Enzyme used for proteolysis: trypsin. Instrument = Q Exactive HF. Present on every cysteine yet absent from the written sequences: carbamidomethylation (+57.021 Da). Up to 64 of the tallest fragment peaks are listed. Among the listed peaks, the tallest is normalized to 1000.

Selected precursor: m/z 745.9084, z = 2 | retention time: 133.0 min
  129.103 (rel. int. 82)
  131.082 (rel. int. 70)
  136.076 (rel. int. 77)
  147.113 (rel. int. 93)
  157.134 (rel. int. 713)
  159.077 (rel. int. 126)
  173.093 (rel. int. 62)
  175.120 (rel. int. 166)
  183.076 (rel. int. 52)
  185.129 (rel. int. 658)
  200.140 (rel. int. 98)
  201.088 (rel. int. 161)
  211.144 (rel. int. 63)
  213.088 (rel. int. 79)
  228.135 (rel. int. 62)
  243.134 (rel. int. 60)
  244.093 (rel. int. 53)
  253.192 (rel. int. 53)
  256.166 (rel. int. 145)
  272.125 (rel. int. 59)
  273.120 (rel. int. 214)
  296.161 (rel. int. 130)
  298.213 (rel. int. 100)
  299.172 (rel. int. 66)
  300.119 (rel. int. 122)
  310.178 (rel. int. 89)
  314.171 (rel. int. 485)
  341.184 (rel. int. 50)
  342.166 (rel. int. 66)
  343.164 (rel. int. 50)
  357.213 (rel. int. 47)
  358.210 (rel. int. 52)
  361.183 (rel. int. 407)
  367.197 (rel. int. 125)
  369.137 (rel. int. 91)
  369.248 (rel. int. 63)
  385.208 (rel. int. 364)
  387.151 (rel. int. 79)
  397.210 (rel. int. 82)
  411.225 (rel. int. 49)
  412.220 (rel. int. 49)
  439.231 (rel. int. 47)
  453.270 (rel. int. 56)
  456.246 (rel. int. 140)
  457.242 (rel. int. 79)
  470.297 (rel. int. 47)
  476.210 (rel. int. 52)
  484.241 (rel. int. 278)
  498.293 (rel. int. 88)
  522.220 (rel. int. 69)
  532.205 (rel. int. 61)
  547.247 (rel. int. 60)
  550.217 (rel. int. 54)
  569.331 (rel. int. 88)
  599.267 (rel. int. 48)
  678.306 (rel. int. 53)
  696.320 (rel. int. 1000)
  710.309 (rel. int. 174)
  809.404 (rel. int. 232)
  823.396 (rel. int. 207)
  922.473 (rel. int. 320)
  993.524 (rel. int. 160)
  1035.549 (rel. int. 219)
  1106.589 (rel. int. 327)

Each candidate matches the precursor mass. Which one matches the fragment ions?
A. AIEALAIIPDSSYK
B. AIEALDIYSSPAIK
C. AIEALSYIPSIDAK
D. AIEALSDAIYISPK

AIEALAIIPDSSYK (A).

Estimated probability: 99%
Explained peaks:
* 129.103 = y1-H2O
* 136.076 = Imm-Y
* 147.113 = y1
* 157.134 = a2
* 173.093 = internal-EA-CO
* 183.076 = internal-EA-H2O
* 185.129 = b2
* 201.088 = internal-EA
* 211.144 = internal-IP
* 213.088 = internal-PD
* 243.134 = internal-IE
* 256.166 = internal-ALA
* 296.161 = b3-H2O
* 298.213 = internal-LAI
* 300.119 = internal-PDS
* 310.178 = y2
* 314.171 = b3
* 357.213 = a4
* 367.197 = b4-H2O
* 369.248 = internal-ALAI
* 385.208 = b4
* 387.151 = internal-PDSS
* 397.210 = y3
* 470.297 = a5
* 484.241 = y4
* 498.293 = b5
* 550.217 = internal-PDSSY
* 569.331 = b6
* 599.267 = y5
* 678.306 = y6-H2O
* 696.320 = y6
* 809.404 = y7
* 993.524 = y9
Likely interfering peptide: SANIALVLYADGER, charge 2, m/z 746.39; its peaks: b2 159.077, y1 175.120, b3 273.120, y3 361.183, b5 457.242, y4 476.210, y5 547.247, y6 710.309, y7 823.396, y9 1035.549, y10 1106.589